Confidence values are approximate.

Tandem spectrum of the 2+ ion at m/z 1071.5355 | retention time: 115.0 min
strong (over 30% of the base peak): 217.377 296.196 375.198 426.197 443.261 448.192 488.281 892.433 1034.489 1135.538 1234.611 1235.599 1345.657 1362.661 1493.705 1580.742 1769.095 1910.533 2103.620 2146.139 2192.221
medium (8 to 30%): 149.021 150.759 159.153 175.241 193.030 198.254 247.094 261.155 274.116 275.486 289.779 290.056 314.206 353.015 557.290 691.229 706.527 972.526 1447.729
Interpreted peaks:
261.155 → y2
375.198 → y3
488.281 → y4
1034.489 → y9
1135.538 → y10
1234.611 → y11
1362.661 → y12
1493.705 → y13
1580.742 → y14
314.206 → b3
296.196 → b3-H2O
443.261 → b4-H2O
Candidates, best first:
1. LVTFTSMQVTGC[Carbamidomethyl]ESLLNNK (confident)
Chemical formula: C91H152N24O31S2; Explained intensity: 41%; Taxon: Sparus aurata; Residues the ladder does not order: L1-T3, F4-T5, G11-L15, N18-K19

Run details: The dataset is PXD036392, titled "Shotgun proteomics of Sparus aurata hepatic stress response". The sample was taken from Sparus aurata. The sample: material: liver; trial: net handling; time: 45 days. enzyme=trypsin. Spectra from Q Exactive.